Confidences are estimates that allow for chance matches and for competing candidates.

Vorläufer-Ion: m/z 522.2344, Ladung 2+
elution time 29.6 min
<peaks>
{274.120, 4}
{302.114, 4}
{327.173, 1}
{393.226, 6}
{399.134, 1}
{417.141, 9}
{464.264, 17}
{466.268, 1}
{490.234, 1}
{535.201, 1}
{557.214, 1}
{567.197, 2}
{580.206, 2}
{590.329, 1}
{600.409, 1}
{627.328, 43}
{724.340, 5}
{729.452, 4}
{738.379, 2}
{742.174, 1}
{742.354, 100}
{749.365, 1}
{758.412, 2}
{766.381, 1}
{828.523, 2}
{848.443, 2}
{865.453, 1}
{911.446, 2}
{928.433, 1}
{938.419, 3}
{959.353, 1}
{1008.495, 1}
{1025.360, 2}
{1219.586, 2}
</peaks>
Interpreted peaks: y3 +AFR at 393.23, y4 +A at 464.26, y5 +Y at 627.33, y6 +D at 742.35, y7 +W at 928.43, b2 +DW at 302.11, b3 +D at 417.14, b4 +Y at 580.21, y6-H2O at 724.34, b3-H2O at 399.13, a2 at 274.12
Best match: DWDYAAFR
Conf.: secure
Monoisotopic mass: 1042.4508 Da
Bonds covered: 5 of 7
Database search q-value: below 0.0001
Observed mass: 1042.454 Da
Residues the ladder does not order: A6-R8

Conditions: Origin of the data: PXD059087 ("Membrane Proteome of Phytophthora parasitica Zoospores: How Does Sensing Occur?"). Sampled organism(s): Phytophthora nicotianae. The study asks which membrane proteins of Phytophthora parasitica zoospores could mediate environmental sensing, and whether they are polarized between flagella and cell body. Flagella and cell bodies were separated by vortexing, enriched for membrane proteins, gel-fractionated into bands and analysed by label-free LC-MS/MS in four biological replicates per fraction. Experimental condition: material: zoospore flagella membrane fraction; time: zoospore stage; medium: V8 liquid medium, then 2% water agar for 7 days, zoospores released in water; extract: membrane-enriched (Mem-PER), SDS-PAGE gel band in-gel tryptic digest. The peptides come from proteins digested with trypsin. Instrument | timsTOF Pro.